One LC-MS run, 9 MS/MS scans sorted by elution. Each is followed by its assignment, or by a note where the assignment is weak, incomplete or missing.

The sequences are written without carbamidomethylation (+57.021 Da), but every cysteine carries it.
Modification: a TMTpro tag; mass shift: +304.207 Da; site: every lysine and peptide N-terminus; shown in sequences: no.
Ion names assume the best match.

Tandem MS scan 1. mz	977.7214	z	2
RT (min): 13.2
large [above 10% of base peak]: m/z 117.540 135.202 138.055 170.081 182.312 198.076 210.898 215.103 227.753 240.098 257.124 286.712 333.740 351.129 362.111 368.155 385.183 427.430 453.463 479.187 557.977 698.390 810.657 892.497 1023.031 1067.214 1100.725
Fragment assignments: no assignments
Rank 1: unassigned

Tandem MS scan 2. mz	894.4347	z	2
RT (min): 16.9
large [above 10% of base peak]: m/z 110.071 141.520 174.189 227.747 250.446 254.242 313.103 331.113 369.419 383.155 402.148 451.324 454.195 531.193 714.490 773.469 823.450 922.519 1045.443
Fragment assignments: no assignments
Rank 1: not identified

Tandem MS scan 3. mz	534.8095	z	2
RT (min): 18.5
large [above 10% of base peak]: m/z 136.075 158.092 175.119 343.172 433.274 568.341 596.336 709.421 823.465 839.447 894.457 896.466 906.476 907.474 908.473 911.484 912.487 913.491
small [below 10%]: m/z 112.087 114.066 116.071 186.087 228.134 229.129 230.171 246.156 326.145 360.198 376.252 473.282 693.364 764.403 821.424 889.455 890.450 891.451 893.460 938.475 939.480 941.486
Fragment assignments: [(175.119, "y1 +R"), (246.156, "y2 +A"), (360.198, "y3 +N"), (473.282, "y4 +L"), (693.364, "y6 +GY"), (376.252, "b1 +A"), (433.274, "b2 +G"), (596.336, "b3 +Y"), (709.421, "b4 +L"), (823.465, "b5 +N"), (158.092, "y1-NH3"), (229.129, "y2-NH3"), (343.172, "y3-NH3"), (568.341, "a3"), (112.087, "R-NH3 immonium"), (136.075, "Y immonium")]
Rank 1: AGYLNAR (confidence 99%)
Modified residues: only the fixed ones; Monoisotopic mass: 1067.6048 Da; Taxon: Homo sapiens; Stretches of unproven order: none

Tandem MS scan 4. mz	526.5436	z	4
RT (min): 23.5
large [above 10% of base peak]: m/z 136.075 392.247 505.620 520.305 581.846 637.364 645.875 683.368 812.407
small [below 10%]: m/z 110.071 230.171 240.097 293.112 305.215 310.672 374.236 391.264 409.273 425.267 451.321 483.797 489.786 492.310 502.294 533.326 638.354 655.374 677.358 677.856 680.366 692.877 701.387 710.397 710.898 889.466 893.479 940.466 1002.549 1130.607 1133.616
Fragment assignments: no assignments
Rank 1: unidentified

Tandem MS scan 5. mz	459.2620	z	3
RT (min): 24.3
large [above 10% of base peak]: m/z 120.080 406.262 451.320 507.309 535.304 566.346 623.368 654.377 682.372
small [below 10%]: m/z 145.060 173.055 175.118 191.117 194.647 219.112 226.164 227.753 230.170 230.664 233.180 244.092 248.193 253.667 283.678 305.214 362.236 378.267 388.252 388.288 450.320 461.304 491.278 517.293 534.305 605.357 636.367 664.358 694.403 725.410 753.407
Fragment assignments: [(451.320, "y1 +K"), (226.164, "y1^2+"), (566.346, "y2 +D"), (283.678, "y2^2+"), (623.368, "y3 +G"), (694.403, "y4 +A"), (406.262, "b1 +T"), (535.304, "b2 +E"), (682.372, "b3 +F"), (753.407, "b4 +A"), (605.357, "y3-H2O"), (517.293, "b2-H2O"), (664.358, "b3-H2O"), (378.267, "a1"), (507.309, "a2"), (654.377, "a3"), (725.410, "a4"), (145.060, "int(GD-CO)"), (173.055, "int(GD)"), (191.117, "int(FA-CO)"), (219.112, "int(FA)"), (244.092, "int(AGD)"), (120.080, "F immonium"), (305.214, "intact tag")]
Rank 1: TEFAGDK (confidence 99%)
Modified residues: only the fixed ones; Monoisotopic mass: 1374.7640 Da; Taxon: Homo sapiens; Stretches of unproven order: none

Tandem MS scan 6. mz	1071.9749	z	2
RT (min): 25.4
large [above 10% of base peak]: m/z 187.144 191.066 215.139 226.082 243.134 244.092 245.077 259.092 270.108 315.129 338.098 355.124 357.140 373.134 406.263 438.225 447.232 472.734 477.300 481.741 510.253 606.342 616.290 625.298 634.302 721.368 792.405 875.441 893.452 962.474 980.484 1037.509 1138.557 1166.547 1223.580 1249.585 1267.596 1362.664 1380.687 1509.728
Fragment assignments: no assignments
Rank 1: unknown

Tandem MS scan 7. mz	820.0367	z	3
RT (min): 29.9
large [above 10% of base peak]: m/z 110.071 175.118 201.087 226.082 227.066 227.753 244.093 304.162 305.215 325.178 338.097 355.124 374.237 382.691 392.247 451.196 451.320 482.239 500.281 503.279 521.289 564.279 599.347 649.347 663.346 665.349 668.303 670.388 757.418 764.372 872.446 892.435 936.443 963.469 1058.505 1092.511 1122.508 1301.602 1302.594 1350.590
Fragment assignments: no assignments
Rank 1: unknown

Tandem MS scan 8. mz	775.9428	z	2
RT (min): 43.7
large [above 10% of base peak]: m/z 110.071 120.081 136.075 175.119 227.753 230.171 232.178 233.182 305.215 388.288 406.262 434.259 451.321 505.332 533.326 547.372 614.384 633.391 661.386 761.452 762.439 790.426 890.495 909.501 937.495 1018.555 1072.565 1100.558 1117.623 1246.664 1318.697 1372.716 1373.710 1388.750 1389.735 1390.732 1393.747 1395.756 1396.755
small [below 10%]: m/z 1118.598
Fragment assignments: [(451.321, "y1 +K"), (614.384, "y2 +Y"), (761.452, "y3 +F"), (890.495, "y4 +E"), (1018.555, "y5 +Q"), (1117.623, "y6 +V"), (434.259, "b1 +E"), (533.326, "b2 +V"), (661.386, "b3 +Q"), (790.426, "b4 +E"), (937.495, "b5 +F"), (1100.558, "b6 +Y"), (406.262, "a1"), (505.332, "a2"), (633.391, "a3"), (909.501, "a5"), (1072.565, "a6"), (120.081, "F immonium"), (136.075, "Y immonium"), (305.215, "intact tag")]
Rank 1: EVQEFYK (confidence 99%)
Modified residues: only the fixed ones; Monoisotopic mass: 1549.8637 Da; Taxon: Homo sapiens; Stretches of unproven order: none

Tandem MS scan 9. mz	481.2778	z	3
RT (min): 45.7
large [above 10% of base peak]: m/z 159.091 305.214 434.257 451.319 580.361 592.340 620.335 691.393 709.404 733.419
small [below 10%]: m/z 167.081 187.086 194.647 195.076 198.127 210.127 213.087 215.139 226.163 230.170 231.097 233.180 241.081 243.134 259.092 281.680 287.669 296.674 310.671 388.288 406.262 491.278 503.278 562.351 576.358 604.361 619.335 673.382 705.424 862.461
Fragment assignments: [(451.319, "y1 +K"), (226.163, "y1^2+"), (580.361, "y2 +E"), (709.404, "y3 +E"), (620.335, "b3 +MPS"), (733.419, "b4 +I"), (862.461, "b5 +E"), (562.351, "y2-H2O"), (281.680, "y2-H2O^2+"), (691.393, "y3-H2O"), (592.340, "a3"), (705.424, "a4"), (215.139, "int(IE-CO)"), (231.097, "int(EE-CO)"), (241.081, "int(EE-H2O)"), (243.134, "int(IE)"), (259.092, "int(EE)"), (305.214, "intact tag")]
Rank 1: MPSIEEK (confidence 65%)

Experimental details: Material from Homo sapiens was analysed. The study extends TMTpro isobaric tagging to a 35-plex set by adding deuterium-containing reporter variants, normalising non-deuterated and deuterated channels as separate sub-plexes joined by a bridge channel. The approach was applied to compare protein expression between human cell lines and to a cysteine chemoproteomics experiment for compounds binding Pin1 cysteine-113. Experimental condition: material: cells. Digested with trypsin. The fragmentation method was HCD.